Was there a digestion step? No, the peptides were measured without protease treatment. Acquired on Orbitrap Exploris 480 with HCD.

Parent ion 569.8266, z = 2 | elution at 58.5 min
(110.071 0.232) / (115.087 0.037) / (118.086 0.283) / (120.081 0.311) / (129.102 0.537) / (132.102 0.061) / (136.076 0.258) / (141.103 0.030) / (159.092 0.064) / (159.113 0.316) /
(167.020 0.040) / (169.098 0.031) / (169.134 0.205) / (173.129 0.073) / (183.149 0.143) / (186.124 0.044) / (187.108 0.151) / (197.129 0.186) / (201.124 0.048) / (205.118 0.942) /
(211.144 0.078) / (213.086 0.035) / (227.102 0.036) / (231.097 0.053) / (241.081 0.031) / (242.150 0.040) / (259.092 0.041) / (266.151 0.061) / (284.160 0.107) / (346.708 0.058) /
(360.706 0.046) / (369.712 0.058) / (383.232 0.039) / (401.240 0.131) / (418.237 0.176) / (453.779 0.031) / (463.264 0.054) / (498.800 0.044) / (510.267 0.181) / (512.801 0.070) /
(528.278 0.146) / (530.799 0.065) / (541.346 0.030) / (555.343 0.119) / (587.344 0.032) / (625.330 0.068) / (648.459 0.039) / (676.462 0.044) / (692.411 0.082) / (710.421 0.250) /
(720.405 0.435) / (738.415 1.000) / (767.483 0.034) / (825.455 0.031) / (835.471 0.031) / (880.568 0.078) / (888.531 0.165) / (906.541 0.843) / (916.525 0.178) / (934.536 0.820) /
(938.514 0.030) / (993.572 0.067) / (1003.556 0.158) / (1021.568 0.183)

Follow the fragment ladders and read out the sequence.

Precursor neutral mass is 1137.639 Da (m/z 569.8266, charge state 2+).

y ladder, starting at 19.018 for water plus a proton, read from the C-terminus:
y1 118.086: +99.068 = V
y2 205.118: +87.032 = S
y4 401.240: +196.122 = maybe P + V; order not shown
y(n) 767.483: +366.243 = a gap (residues unknown)
y(n) 880.568: +113.085 = L/I
From the last y ion up to MH+: 258.08 = a mass that would fit E + E

For the b series, read from the N-terminus and start from a proton (1.007):
b2 259.092: +258.085 = a mass that would fit E + E
b4 528.278: +269.186 = maybe L/I + R; order not shown
b5 625.330: +97.052 = P
b6 738.415: +113.085 = L/I
b7 835.471: +97.056 = P
b8 934.536: +99.065 = V
b9 1021.568: +87.032 = S
Whole peptide (MH+, less water) minus the last b ion: 99.07 = V

Joining the ladders at b 528.278 and y 767.483: 156.11 = R

Partial sequence: [gap 258.085]LRPLPVSV. Read L as L or I.

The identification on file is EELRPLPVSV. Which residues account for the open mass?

258.085 = EE (calculated 258.085)
Peptide mass: 1137.639 Da (calculated).

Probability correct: 0.99
Annotated peaks: {"118.086": "y1", "169.134": "int(PV-CO)", "183.149": "int(PL-CO)", "187.108": "y2-H2O", "197.129": "int(PV)", "205.118": "y2", "211.144": "int(PL)", "231.097": "a2", "241.081": "b2-H2O", "259.092": "b2", "266.151": "int(PVS-H2O)", "284.160": "int(PVS)", "360.706": "b6-H2O 2+", "369.712": "b6 2+", "383.232": "y4-H2O", "401.240": "y4", "418.237": "b7 2+", "510.267": "b4-H2O", "528.278": "b4", "625.330": "b5", "710.421": "a6", "720.405": "b6-H2O", "738.415": "b6", "767.483": "y7", "835.471": "b7", "880.568": "y8", "906.541": "a8", "916.525": "b8-H2O", "934.536": "b8", "993.572": "a9", "1003.556": "b9-H2O", "1021.568": "b9"}